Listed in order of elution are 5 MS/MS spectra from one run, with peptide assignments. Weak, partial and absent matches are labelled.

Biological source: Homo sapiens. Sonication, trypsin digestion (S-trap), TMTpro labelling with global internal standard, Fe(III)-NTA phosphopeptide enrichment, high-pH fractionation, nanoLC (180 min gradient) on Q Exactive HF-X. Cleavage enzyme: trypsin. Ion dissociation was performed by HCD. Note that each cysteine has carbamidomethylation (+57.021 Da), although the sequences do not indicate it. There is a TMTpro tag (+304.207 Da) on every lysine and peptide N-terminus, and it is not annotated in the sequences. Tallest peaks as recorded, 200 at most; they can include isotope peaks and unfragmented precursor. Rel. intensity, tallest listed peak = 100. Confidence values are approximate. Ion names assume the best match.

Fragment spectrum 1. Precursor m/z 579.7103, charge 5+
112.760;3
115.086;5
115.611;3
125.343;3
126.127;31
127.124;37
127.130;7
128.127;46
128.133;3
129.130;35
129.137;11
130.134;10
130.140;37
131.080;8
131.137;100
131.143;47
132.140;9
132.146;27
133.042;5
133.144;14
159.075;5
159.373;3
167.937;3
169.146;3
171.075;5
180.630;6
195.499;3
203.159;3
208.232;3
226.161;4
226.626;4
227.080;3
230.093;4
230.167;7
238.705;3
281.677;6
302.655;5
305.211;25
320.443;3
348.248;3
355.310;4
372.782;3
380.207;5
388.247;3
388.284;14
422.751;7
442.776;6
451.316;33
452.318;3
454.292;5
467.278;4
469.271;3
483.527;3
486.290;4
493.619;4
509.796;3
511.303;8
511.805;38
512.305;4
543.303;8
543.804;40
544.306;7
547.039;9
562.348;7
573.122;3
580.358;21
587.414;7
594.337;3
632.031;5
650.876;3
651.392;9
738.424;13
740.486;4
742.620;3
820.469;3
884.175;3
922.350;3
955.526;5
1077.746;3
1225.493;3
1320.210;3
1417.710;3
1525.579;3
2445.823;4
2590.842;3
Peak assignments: y1 +K (451.316); y1++ (226.161); y3 +AE (651.392); y4 +S (738.424); b2++ +M(+15.99)K (442.776); b3++ +S (486.290); b4++ +D (543.804); y2-H2O (562.348); y2-H2O++ (281.677); Imm-C(cam) (133.042); tag ion (305.211); reporter (126.127); reporter (127.124); reporter (127.130); reporter (128.127); reporter (128.133); reporter (129.130); reporter (129.137); reporter (130.134); reporter (130.140); reporter (131.137); reporter (131.143); reporter (132.140); reporter (132.146); reporter (133.144); y1 isotope (452.318); b4++ isotope (544.306)
Likeliest peptide: M(+15.99)KSDPCKS(+79.97)LTSAEK (tentative, 60%); or M(+15.99)KSDPCKSLT(+79.97)SAEK (doubtful, 35%)

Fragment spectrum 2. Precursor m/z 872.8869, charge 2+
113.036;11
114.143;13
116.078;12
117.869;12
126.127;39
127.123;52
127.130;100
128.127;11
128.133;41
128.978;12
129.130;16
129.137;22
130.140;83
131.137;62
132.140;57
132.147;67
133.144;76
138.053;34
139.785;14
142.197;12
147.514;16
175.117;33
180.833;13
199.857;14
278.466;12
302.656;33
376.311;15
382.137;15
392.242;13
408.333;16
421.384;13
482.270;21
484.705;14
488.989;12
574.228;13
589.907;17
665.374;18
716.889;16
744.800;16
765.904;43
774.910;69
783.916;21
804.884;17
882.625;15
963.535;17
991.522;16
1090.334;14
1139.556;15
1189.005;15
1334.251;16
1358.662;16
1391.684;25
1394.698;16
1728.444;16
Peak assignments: y1 +R (175.117); b1 +S (392.242); b4 +SVS (665.374); b8-H3PO4 (991.522); reporter (126.127); reporter (127.123); reporter (127.130); reporter (128.127); reporter (128.133); reporter (129.130); reporter (129.137); reporter (130.140); reporter (131.137); reporter (132.140); reporter (132.147); reporter (133.144)
Likeliest peptide: SSVSS(+79.97)ASVSS(+79.97)QVR (doubtful, 20%); or SSVSS(+79.97)ASVS(+79.97)SQVR (doubtful, 15%); or SSVSS(+79.97)AS(+79.97)VSSQVR (doubtful, 15%); or SSVSSAS(+79.97)VSS(+79.97)QVR (doubtful, 10%)

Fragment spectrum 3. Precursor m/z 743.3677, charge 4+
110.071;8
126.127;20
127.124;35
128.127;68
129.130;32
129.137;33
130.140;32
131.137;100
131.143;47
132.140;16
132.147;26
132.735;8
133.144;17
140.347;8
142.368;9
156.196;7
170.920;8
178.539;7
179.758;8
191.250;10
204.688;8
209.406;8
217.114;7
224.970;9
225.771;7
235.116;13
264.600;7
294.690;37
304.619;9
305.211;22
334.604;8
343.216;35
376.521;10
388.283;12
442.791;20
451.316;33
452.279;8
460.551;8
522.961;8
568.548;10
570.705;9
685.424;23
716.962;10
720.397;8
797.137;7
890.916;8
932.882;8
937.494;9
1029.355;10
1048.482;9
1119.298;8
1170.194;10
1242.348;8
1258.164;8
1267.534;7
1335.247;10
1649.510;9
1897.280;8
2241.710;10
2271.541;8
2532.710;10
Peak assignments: y1 +K (451.316); y2++ +H (294.690); y3 +P (685.424); y3++ (343.216); b1 +F (452.279); b2++ +K (442.791); b14-H2O++ (1048.482); Imm-H (110.071); tag ion (305.211); reporter (126.127); reporter (127.124); reporter (128.127); reporter (129.130); reporter (129.137); reporter (130.140); reporter (131.137); reporter (131.143); reporter (132.140); reporter (132.147); reporter (133.144)
Likeliest peptide: FKPGES(+79.97)FGGETSNSGDPHK (doubtful, 30%); or FKPGESFGGETS(+79.97)NSGDPHK (doubtful, 20%); or FKPGESFGGETSNS(+79.97)GDPHK (doubtful, 20%); or FKPGESFGGET(+79.97)SNSGDPHK (doubtful, 15%)

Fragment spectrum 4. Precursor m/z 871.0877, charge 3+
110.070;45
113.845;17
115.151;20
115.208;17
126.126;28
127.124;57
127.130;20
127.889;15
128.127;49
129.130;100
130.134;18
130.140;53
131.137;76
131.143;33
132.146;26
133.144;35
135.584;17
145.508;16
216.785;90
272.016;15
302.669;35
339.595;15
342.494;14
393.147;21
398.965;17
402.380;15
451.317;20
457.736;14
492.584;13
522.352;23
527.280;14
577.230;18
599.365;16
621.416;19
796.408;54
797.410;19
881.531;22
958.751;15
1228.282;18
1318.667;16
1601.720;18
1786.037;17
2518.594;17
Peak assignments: y1 +K (451.317); y2 +A (522.352); y3 +V (621.416); y5 +PY (881.531); b5 (796.408); Imm-H (110.070); reporter (126.126); reporter (127.124); reporter (127.130); reporter (128.127); reporter (129.130); reporter (130.134); reporter (130.140); reporter (131.137); reporter (131.143); reporter (132.146); reporter (133.144); b5 isotope (797.410)
Likeliest peptide: AGTFDPYPSHS(+79.97)ADPYVAK (tentative, 40%); or AGTFDPYPS(+79.97)HSADPYVAK (doubtful, 30%); or AGTFDPY(+79.97)PSHSADPYVAK (doubtful, 20%)

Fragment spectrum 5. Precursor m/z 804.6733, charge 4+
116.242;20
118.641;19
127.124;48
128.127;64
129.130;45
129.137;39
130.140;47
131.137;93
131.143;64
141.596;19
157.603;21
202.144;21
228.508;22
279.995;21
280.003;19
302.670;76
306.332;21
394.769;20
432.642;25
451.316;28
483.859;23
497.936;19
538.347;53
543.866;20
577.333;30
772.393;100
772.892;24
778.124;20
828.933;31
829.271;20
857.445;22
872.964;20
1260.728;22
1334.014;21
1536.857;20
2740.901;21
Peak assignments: y1 +K (451.316); y2 +S (538.347); b5++ (577.333); b8++ +TCE (772.393); b9++ +I (828.933); b10++ +G (857.445); reporter (127.124); reporter (128.127); reporter (129.130); reporter (129.137); reporter (130.140); reporter (131.137); reporter (131.143); b8++ isotope (772.892)
Likeliest peptide: KAEDTTCEIGTGILSLS(+79.97)NVSK (tentative, 45%); or KAEDTTCEIGTGILS(+79.97)LSNVSK (tentative, 40%); or KAEDTTCEIGT(+79.97)GILSLSNVSK (doubtful, 5%)